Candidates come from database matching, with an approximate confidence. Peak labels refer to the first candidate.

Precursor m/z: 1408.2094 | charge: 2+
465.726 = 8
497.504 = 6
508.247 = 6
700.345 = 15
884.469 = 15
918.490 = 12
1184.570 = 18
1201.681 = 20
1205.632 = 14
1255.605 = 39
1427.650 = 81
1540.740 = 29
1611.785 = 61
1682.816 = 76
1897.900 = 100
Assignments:
y6 700.345
y8 +AI 884.469
y11 +NAD 1184.570
y12 +A 1255.605
y14 +GD 1427.650
y15 +L 1540.740
y16 +A 1611.785
y17 +A 1682.816
y19 +SQ 1897.900
b8 918.490
Peptide: VQLAETYLSQAALGDANADAIGRGTFY (prob. 90%)
Modifications: none
Formula: C124H191N33O42
Calculated monoisotopic mass: 2814.3824 Da
Precursor error: +7.7 ppm
Matched intensity: 89%
Cleavages seen: 9 of 26
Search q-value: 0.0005
Neutral mass: 2814.404 Da

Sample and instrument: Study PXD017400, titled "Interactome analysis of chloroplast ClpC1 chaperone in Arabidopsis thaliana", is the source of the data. The specimen is from Arabidopsis thaliana. Sample details: material: rosette leaf, StrepTactin affinity eluate. Digestion: trypsin. Data acquired on Q Exactive.